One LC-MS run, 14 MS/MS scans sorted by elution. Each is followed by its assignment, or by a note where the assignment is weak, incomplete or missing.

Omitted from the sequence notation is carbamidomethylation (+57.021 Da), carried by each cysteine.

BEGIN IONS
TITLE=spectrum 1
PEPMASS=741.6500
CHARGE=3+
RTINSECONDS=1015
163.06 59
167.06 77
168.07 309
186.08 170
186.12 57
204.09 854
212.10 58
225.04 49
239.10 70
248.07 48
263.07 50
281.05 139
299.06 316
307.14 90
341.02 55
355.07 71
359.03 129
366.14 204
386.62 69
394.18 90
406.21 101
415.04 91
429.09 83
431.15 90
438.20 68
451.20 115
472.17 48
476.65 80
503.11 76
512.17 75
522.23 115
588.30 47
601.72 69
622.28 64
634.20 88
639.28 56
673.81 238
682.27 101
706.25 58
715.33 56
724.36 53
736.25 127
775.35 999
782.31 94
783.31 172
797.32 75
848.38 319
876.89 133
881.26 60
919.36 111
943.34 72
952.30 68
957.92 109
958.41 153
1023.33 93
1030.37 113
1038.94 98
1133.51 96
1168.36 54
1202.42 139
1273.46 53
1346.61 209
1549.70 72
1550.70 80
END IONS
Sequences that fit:
1) N[Glycan:HexNAc2Hex2Fuc1]VTLHCTDGSSR, 90%
PTMs: an N-glycan of composition HexNAc2Hex2Fuc1 on N1
Elemental formula: C86H143N21O45S
Monoisotopic mass: 2221.9268 Da
Precursor mass error: +0.6 ppm
Cleavages seen: 5 of 11
Order not fixed by the main ion series: N1-V2, T3-L4, T7-D8, G9-R12
Explained peaks: oxonium HexNAc-2H2O (168.07) | oxonium HexNAc-H2O (186.08) | a2 (186.12) | oxonium HexNAc (204.09) | oxonium HexHexNAc (366.14) | y4 (406.21) | y6 (622.28) | Y0++ (673.81) | Y1++ (775.35) | y7 (782.31) | Y1+Fuc++ (848.38) | Y2++ (876.89) | y8 (919.36) | Y3++ (957.92) | Y3++ 13C (958.41) | Y4++ (1038.94) | y10 (1133.51) | Y0 (1346.61) | Y1 (1549.70) | Y1 13C (1550.70)

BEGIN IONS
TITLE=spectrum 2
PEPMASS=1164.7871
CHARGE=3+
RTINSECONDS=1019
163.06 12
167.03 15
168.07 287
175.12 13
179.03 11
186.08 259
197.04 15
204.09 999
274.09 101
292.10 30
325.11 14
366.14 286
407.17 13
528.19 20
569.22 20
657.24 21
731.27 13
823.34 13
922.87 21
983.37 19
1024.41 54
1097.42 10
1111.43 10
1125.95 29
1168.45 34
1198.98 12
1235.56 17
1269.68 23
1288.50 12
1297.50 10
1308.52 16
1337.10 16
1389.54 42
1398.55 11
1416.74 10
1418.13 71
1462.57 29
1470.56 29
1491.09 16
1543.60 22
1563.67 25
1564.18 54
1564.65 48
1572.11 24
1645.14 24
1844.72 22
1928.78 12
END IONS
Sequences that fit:
1) FANNTEGQCGTCTNDR carrying about 1648 Da of N-glycan of unsettled composition, 90%
Explained peaks: oxonium HexNAc-2H2O (168.07) | y1 (175.12) | oxonium HexNAc-H2O (186.08) | oxonium HexNAc (204.09) | oxonium HexHexNAc (366.14) | oxonium Hex2HexNAc (528.19) | y7 (823.34) | Y0++ (922.87) | y8 (983.37) | Y1++ (1024.41) | y9 (1111.43) | Y2++ (1125.95) | y10 (1168.45) | Y2+Fuc++ (1198.98) | y11 (1297.50) | y12 (1398.55) | Y0 (1844.72)

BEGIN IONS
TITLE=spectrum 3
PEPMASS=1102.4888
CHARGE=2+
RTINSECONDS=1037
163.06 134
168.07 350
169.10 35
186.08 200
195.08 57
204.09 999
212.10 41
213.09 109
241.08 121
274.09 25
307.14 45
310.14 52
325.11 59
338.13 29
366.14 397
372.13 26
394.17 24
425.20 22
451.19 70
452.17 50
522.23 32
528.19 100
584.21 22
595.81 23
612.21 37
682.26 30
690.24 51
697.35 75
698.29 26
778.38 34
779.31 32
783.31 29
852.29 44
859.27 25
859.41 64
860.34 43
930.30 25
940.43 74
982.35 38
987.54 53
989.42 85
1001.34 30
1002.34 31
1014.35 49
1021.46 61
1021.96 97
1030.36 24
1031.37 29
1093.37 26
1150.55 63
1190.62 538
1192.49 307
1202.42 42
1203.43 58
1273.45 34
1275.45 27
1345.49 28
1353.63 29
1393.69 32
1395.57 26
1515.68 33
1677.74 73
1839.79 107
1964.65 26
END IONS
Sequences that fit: no reliable match

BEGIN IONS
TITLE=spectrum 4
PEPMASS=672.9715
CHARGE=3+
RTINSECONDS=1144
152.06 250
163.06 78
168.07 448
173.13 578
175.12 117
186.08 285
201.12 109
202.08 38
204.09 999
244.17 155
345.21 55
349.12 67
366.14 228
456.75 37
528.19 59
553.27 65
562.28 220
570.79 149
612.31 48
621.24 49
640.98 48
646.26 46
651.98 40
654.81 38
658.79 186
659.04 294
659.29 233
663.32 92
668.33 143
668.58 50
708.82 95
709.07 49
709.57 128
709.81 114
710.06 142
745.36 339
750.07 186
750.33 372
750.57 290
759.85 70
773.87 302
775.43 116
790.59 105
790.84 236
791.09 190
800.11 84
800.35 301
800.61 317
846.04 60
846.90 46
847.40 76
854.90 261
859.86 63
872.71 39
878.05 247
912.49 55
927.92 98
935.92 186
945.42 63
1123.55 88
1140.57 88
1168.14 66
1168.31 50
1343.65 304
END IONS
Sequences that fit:
1) NN[Glycan:HexNAc2Hex2Fuc1]HTASILDR, 90%
PTMs: an N-glycan of composition HexNAc2Hex2Fuc1 on N2
Elemental formula: C80H133N19O41
Monoisotopic mass: 2015.8906 Da
Precursor mass error: +1.0 ppm
Cleavages seen: 3 of 9
Order not fixed by the main ion series: T4-D9
Explained peaks: oxonium HexNAc-2H2O (168.07) | y1 (175.12) | oxonium HexNAc-H2O (186.08) | oxonium HexNAc (204.09) | b3-NH3 (349.12) | oxonium HexHexNAc (366.14) | y8++ (456.75) | oxonium Hex2HexNAc (528.19) | Y0++ (570.79) | Y1+Fuc++ (745.36) | Y2++ (773.87) | y7 (775.43) | Y2+Fuc++ (846.90) | Y2+Fuc++ 13C (847.40) | Y3++ (854.90) | y8 (912.49) | Y4++ (935.92) | Y0 (1140.57) | Y1 (1343.65)

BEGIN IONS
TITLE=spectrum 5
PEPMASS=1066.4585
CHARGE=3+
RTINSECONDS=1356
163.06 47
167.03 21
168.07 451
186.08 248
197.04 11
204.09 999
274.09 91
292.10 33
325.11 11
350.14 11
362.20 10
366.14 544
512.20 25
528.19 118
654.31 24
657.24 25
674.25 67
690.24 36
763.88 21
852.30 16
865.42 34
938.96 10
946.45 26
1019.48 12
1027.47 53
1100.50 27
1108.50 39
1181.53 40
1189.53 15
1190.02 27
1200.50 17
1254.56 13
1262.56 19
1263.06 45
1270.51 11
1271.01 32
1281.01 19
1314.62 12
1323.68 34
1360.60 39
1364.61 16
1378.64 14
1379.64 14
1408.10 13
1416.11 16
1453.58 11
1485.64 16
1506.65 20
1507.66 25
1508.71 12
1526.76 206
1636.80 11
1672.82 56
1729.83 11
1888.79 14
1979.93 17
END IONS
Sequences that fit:
1) IVNETLYENTK with an N-glycan of about 1874 Da, composition not settled, 90%
Explained peaks: oxonium HexNAc-2H2O (168.07) | oxonium HexNAc-H2O (186.08) | oxonium HexNAc (204.09) | y3 (362.20) | oxonium HexHexNAc (366.14) | oxonium HexHexNAcFuc (512.20) | oxonium Hex2HexNAc (528.19) | y5 (654.31) | Y1++ (763.88) | Y2++ (865.42) | Y3++ (946.45) | Y4++ (1027.47) | Y5++ (1108.50) | Y0 (1323.68) | Y1 (1526.76) | Y1+Fuc (1672.82) | Y2 (1729.83)

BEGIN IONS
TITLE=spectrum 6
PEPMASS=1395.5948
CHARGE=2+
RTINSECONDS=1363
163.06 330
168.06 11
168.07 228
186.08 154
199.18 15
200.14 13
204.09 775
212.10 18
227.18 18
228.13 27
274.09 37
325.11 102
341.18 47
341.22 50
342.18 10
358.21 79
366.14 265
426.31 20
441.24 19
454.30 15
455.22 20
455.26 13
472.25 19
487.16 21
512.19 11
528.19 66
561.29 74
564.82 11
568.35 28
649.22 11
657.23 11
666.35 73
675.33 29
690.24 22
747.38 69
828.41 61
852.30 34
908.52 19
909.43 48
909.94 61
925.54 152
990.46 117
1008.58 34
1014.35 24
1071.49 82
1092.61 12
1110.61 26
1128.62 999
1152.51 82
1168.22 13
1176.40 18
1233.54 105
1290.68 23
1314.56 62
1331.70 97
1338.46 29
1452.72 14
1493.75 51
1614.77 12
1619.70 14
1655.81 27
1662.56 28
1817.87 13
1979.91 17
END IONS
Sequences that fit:
1) LLNINPNK, glycosylated (about 1865 Da of glycan, composition uncertain), 90%
Explained peaks: oxonium HexNAc-2H2O (168.07) | oxonium HexNAc-H2O (186.08) | a2 (199.18) | int. LN-CO (200.14) | oxonium HexNAc (204.09) | int. NP (212.10) | b2 (227.18) | int. LN (228.13) | y3-NH3 (341.18) | b3 (341.22) | int. NIN (342.18) | y3 (358.21) | oxonium HexHexNAc (366.14) | a4 (426.31) | b4 (454.30) | y4-NH3 (455.22) | int. LNIN (455.26) | y4 (472.25) | oxonium Hex2HexNAc (528.19) | Y1++ (564.82) | b5 (568.35) | Y2++ (666.35) | Y3++ (747.38) | Y4++ (828.41) | Y5++ (909.43) | Y5++ 13C (909.94) | Y0 (925.54) | Y1 (1128.62) | Y2 (1331.70) | Y3 (1493.75) | Y4 (1655.81) | Y5 (1817.87)

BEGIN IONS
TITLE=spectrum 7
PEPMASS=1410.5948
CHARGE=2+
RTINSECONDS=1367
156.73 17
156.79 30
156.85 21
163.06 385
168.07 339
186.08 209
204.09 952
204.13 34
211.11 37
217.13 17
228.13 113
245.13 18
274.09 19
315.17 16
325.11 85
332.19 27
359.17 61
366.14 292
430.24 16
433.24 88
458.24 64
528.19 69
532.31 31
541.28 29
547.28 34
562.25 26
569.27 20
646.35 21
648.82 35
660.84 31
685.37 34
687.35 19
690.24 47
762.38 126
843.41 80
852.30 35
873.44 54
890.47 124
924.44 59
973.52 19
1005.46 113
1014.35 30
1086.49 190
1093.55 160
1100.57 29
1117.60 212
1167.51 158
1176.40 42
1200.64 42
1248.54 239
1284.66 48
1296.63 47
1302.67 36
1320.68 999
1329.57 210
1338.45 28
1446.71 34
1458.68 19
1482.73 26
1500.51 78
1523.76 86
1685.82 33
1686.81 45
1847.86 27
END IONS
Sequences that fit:
1) VQPFN[Glycan:HexNAc2Hex8]VTQGK, 90%
PTMs: an N-glycan of composition HexNAc2Hex8 on N5
Elemental formula: C114H186N16O65
Monoisotopic mass: 2819.1741 Da
Precursor mass error: +0.3 ppm
Cleavages seen: 6 of 9
Order not fixed by the main ion series: V1-Q2, P3-F4, G9-K10
Explained peaks: oxonium HexNAc-2H2O (168.07) | oxonium HexNAc-H2O (186.08) | oxonium HexNAc (204.09) | y2 (204.13) | b2-NH3 (211.11) | int. PF-CO (217.13) | b2 (228.13) | int. PF (245.13) | y3-NH3 (315.17) | y3 (332.19) | int. PFN (359.17) | oxonium HexHexNAc (366.14) | y4 (433.24) | int. PFNV (458.24) | oxonium Hex2HexNAc (528.19) | y5 (532.31) | b5-NH3 (569.27) | y6 (646.35) | Y1++ (660.84) | b6 (685.37) | int. PFNVTQ (687.35) | Y2++ (762.38) | Y3++ (843.41) | y8-NH3 (873.44) | y8 (890.47) | Y4++ (924.44) | Y5++ (1005.46) | Y0 (1117.60) | Y1 (1320.68) | Y2 (1523.76) | Y3 (1685.82) | Y3 13C (1686.81) | Y4 (1847.86)

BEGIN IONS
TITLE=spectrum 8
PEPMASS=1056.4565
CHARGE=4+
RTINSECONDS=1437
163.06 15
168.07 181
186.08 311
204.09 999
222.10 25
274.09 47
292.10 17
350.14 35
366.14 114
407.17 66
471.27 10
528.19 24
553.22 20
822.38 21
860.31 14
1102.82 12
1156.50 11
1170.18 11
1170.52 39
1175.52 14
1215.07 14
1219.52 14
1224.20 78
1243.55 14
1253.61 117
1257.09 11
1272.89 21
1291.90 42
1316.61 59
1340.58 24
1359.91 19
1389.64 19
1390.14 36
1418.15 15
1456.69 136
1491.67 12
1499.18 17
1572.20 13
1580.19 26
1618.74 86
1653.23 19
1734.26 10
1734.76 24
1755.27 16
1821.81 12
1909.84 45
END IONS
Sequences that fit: unknown

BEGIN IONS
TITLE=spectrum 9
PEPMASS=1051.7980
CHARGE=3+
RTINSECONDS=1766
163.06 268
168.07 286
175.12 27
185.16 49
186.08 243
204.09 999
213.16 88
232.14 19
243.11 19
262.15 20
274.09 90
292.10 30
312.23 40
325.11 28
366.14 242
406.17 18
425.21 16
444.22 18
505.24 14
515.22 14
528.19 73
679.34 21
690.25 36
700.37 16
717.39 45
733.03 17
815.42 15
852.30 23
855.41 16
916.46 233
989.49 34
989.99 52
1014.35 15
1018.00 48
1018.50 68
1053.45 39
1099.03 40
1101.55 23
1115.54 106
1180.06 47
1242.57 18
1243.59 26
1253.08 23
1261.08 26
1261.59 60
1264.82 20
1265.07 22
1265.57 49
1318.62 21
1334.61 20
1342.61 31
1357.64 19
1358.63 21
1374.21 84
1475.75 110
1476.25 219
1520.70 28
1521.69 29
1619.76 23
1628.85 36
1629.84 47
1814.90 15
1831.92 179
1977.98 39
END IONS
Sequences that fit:
1) IVVYNQPYINYSR carrying about 1525 Da of N-glycan of unsettled composition, 90%
Explained peaks: oxonium HexNAc-2H2O (168.07) | y1 (175.12) | a2 (185.16) | oxonium HexNAc-H2O (186.08) | oxonium HexNAc (204.09) | b2 (213.16) | int. NQ (243.11) | y2 (262.15) | b3 (312.23) | oxonium HexHexNAc (366.14) | int. YNQ (406.17) | y3 (425.21) | int. VYNQ (505.24) | oxonium Hex2HexNAc (528.19) | b6-NH3 (700.37) | b6 (717.39) | Y3+++ (733.03) | Y1++ (916.46) | Y1+Fuc++ (989.49) | Y1+Fuc++ 13C (989.99) | Y2++ (1018.00) | Y2++ 13C (1018.50) | Y3++ (1099.03) | Y4++ (1180.06) | Y5++ (1261.08) | Y5++ 13C (1261.59) | Y0 (1628.85) | Y0 13C (1629.84) | Y1 (1831.92) | Y1+Fuc (1977.98)

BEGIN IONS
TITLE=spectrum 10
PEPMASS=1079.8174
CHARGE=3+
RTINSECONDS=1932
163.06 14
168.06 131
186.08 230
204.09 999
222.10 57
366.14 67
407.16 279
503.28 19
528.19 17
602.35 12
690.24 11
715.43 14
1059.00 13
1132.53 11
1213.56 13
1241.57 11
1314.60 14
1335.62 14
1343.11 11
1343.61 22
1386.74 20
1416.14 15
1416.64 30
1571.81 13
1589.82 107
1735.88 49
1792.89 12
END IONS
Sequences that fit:
1) EVN[Glycan:HexNAc6Hex3Fuc1]DTLLVNELK, 90%
PTMs: an N-glycan of composition HexNAc6Hex3Fuc1 on N3
Elemental formula: C132H221N21O71
Monoisotopic mass: 3236.4328 Da
Precursor mass error: -0.8 ppm
Cleavages seen: 3 of 11
Order not fixed by the main ion series: E1-L6, N9-K12
Explained peaks: oxonium HexNAc-2H2O (168.06) | oxonium HexNAc-H2O (186.08) | oxonium HexNAc (204.09) | oxonium HexHexNAc (366.14) | y4 (503.28) | oxonium Hex2HexNAc (528.19) | y5 (602.35) | y6 (715.43) | Y4++ (1059.00) | Y0 (1386.74) | Y1 (1589.82) | Y1+Fuc (1735.88) | Y2 (1792.89)

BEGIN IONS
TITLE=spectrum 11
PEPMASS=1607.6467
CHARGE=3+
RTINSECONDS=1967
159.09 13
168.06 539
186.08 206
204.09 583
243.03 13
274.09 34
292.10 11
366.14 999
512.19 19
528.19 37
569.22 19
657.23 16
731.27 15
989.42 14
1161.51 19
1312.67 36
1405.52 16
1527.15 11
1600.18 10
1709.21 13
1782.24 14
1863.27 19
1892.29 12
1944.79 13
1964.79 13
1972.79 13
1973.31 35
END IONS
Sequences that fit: unknown

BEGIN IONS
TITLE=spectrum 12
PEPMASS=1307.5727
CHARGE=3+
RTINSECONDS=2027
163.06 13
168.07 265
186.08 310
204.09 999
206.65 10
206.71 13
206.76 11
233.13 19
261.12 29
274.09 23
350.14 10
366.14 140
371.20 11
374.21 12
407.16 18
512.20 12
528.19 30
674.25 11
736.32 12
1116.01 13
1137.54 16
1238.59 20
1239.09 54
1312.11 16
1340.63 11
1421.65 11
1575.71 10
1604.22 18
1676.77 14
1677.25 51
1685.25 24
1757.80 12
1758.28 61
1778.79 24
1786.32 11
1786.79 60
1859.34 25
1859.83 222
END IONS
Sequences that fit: no confident match

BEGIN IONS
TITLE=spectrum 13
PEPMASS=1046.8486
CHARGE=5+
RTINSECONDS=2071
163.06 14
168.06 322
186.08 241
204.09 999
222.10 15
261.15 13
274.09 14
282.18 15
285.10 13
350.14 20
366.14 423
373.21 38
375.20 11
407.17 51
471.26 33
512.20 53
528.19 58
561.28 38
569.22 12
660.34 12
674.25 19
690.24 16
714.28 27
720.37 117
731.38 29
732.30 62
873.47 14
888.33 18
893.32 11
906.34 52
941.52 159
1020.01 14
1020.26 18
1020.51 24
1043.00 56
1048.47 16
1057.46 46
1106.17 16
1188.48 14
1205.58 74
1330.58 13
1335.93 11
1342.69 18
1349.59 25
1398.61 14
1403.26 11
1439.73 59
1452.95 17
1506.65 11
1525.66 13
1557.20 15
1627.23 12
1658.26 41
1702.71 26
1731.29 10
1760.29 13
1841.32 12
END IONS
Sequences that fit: no reliable match

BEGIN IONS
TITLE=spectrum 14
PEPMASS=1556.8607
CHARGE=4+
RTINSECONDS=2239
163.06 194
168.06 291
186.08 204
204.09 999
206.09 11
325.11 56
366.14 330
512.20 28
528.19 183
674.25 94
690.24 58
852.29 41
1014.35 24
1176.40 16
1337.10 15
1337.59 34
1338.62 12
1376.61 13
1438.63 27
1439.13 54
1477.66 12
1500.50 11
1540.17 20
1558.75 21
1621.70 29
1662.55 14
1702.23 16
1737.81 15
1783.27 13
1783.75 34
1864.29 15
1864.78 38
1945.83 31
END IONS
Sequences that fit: not identified

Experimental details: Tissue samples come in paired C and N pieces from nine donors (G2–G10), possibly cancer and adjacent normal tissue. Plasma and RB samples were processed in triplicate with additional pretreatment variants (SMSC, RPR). Enzyme used for proteolysis: trypsin. Method used for fragmentation: HCD.